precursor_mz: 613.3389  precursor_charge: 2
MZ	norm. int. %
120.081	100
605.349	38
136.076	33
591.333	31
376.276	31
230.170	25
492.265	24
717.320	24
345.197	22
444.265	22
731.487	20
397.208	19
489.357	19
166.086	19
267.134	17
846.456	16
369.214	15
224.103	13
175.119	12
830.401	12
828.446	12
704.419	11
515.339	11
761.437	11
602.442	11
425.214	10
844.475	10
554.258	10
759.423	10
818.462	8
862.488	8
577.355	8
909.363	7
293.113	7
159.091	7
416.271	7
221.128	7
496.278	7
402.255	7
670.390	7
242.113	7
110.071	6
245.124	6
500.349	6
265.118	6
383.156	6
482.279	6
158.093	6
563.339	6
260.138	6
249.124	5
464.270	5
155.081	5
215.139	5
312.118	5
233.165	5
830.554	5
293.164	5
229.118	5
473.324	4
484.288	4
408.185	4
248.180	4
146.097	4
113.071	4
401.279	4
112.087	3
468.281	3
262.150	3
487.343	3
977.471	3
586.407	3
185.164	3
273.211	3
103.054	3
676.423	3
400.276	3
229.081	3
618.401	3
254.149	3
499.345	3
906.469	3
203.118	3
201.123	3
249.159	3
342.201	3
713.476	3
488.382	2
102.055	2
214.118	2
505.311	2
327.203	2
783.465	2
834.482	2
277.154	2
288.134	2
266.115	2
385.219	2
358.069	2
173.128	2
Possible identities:
1) [TMT6plex]-DFLPGSITF, very strong
Elemental formula: C56[13C]4H89N10[15N]O16
Precursor error: +3.2 ppm
Matched intensity: 36%
Order not shown by the fragments: P4-G5
Fragment matches: 120.081 Imm-F | 166.086 y1 | 224.103 internal PGS-H2O | 230.170 intact tag | 242.113 internal PGS | 249.124 y2-H2O | 267.134 y2 | 345.197 b1 | 464.270 a2 | 492.265 b2 | 577.355 a3 | 605.349 b3 | 759.423 b5 | 818.462 a6 | 828.446 b6-H2O | 846.456 b6

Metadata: Source organism: Canis lupus. Sample details: material: serum. Proteins were digested with trypsin. The peptides were measured on Q Exactive.